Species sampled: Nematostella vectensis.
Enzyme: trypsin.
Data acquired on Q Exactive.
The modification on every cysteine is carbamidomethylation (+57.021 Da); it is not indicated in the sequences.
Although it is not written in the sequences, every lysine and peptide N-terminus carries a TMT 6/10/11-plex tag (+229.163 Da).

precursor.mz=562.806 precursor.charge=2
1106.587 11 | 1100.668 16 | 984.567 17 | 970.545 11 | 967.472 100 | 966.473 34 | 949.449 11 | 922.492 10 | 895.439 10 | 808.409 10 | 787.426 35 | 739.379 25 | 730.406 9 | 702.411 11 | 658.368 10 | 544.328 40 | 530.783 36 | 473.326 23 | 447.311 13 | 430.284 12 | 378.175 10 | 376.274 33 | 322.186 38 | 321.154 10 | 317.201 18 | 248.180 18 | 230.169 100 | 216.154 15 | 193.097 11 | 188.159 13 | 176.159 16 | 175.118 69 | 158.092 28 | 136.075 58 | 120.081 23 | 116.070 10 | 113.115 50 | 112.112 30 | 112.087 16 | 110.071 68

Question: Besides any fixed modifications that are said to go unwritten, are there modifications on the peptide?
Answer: None.

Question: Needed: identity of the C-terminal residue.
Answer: The residue is arginine (R).

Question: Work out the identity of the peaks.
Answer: 230.17 = cleaved tag, 175.12 = y1, 136.08 = imm Y, 544.33 = b3, 787.43 = b5, 158.09 = y1-NH3, 317.20 = b1, 112.09 = imm R-NH3, 430.28 = b2, 702.41 = a4, 321.15 = y2-NH3, 378.18 = y3-NH3, 808.41 = y6, 730.41 = b4

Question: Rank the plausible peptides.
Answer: SLNWGYR
Assignment confidence: 0.99

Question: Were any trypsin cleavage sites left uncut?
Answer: No missed sites.

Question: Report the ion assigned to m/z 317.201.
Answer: Assignment for m/z 317.201: b1, i.e. the first residue (S), charge 1+.

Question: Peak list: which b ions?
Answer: b1, b2, b3, b4 and b5.

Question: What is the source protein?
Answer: thioredoxin-disulfide reductase (NADPH) (NEMVEDRAFT_v1g188544, A7SDH7), residues 208 to 214 (shared; other genes: 1).